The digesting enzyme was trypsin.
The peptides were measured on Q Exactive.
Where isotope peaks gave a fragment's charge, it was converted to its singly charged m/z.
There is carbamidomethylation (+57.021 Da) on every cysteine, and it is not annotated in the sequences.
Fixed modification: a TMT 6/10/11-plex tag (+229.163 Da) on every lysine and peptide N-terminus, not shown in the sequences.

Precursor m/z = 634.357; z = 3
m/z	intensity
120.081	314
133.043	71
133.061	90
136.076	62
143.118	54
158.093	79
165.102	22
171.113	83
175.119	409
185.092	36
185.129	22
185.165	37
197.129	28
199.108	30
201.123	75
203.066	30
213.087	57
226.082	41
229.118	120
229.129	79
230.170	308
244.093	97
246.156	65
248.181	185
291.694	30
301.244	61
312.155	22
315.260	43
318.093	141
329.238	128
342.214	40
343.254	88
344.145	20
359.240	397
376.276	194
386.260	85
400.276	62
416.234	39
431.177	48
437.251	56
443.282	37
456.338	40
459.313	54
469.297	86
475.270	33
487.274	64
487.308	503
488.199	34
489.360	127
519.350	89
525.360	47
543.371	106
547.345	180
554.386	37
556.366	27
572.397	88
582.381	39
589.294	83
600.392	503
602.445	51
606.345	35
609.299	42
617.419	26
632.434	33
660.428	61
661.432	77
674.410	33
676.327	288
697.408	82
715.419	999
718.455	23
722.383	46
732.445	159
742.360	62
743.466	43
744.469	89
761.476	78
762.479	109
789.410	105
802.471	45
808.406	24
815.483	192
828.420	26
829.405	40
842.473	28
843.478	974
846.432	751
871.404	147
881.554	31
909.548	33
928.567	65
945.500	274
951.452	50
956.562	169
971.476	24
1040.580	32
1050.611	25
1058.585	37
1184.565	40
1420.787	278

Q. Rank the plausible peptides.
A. VGTLDQLVGLSDDLAR
Assignment confidence: 0.99

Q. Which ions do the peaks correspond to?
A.
m/z 715.419: b5+
m/z 843.478: b6+
m/z 846.432: y8+
m/z 487.308: b3+
m/z 600.392: b4+
m/z 175.119: y1+
m/z 359.240: y3+
m/z 230.170: cleaved tag
m/z 676.327: y6+
m/z 945.500: y9+
m/z 815.483: a6+
m/z 956.562: b7+
m/z 318.093: internal SDD
m/z 329.238: b1+
m/z 229.118: internal LD
m/z 789.410: y7+
m/z 244.093: internal DQ
m/z 572.397: a4+
m/z 469.297: b3-H2O+
m/z 386.260: b2+
m/z 171.113: internal GL
m/z 589.294: y5+
m/z 697.408: b5-H2O+
m/z 229.129: y2-NH3+
m/z 158.093: y1-NH3+
m/z 201.123: internal LS
m/z 246.156: y2+
m/z 928.567: a7+
m/z 301.244: a1+
m/z 459.313: a3+
m/z 143.118: internal GL-CO
m/z 431.177: internal LSDD
m/z 829.405: y8-NH3+
m/z 342.214: y3-NH3+
m/z 582.381: b4-H2O+
m/z 1058.585: y10+
m/z 1040.580: y10-H2O+
m/z 203.066: internal SD
m/z 828.420: y8-H2O+
m/z 185.129: internal LA
m/z 344.145: internal DDL

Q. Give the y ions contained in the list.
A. y1, y2, y3, y5, y6, y7, y8, y9 and y10.

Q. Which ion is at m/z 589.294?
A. m/z 589.294 is identified as y5+, representing the last 5 residues (DDLAR), charge 1+.